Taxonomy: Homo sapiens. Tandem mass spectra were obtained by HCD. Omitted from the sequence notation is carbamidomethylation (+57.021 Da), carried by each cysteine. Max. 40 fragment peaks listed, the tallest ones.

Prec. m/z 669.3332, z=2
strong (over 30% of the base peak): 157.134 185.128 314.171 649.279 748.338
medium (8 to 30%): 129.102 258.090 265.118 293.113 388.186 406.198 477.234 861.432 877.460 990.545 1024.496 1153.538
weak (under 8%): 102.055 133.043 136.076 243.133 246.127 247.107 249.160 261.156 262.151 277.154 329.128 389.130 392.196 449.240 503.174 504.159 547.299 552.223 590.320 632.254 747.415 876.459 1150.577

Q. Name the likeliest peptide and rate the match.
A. ALEYIVPCMNK (confidence 99%)

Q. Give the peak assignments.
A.
  261.156 y2+
  392.196 y3+
  552.223 y4+
  649.279 y5+
  861.432 y7+
  1024.496 y8+
  1153.538 y9+
  185.128 b2+
  314.171 b3+
  477.234 b4+
  590.320 b5+
  129.102 y1-H2O+
  632.254 y5-NH3+
  157.134 a2+
  449.240 a4+
  243.133 int LE
  249.160 int YI-CO
  258.090 int PC
  265.118 int EY-CO
  277.154 int YI
  293.113 int EY
  388.186 int LEY-H2O
  389.130 int PCM
  406.198 int LEY
  503.174 int PCMN
  102.055 immonium E
  133.043 immonium C(cam)
  136.076 immonium Y

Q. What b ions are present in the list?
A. b2, b3, b4 and b5.

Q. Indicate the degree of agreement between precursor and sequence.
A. Expected m/z 669.3332; deviation -0.1 ppm.

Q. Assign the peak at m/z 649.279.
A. m/z 649.279 = y5+; the last 5 residues (PCMNK), charge 1+.